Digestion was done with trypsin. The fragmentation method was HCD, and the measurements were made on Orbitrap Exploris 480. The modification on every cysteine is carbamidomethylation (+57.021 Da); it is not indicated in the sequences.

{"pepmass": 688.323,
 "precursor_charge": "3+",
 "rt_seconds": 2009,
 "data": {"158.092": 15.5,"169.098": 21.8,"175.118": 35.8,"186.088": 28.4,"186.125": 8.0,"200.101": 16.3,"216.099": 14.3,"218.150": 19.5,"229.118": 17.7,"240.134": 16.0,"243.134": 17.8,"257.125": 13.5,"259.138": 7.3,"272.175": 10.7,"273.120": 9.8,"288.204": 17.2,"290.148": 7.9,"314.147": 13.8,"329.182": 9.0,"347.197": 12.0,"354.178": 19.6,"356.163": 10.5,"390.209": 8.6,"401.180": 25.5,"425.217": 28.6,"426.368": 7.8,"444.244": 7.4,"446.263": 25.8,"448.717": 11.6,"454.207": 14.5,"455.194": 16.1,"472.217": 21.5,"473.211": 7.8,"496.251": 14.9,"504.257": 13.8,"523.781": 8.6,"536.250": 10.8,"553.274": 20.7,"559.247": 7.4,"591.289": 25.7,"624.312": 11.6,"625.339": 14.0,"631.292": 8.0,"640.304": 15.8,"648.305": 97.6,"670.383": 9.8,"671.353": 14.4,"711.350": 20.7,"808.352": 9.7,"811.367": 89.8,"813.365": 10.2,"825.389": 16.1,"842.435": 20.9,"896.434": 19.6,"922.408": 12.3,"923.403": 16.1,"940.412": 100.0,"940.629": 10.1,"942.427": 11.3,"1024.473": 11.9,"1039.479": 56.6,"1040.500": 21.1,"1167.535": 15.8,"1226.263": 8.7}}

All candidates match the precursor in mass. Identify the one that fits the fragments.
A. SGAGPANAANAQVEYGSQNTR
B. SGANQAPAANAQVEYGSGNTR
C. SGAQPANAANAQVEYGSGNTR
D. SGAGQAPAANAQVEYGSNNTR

Answer: D (SGAGQAPAANAQVEYGSNNTR). A count of matched b and y ions gives 7 for A, 5 for B, 5 for C and 18 for D.

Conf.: firm
Matched peaks:
175.12: y1
390.21: y3
504.26: y4
591.29: y5
648.31: y6
811.37: y7
940.41: y8
1039.48: y9
1167.54: y10
216.10: b3
273.12: b4
401.18: b5
472.22: b6
640.30: b8
711.35: b9
825.39: b10
896.43: b11
1024.47: b12
158.09: y1-17
259.14: y2-17
631.29: y6-17
922.41: y8-18
923.40: y8-17
454.21: b6-18
455.19: b6-17
808.35: b10-17
169.10: internal-AP
186.09: internal-GQ
200.10: internal-QA
229.12: internal-VE
240.13: internal-APA
257.13: internal-AGQ
314.15: internal-NAQ
354.18: internal-GQAP
425.22: internal-PAANA
553.27: internal-PAANAQ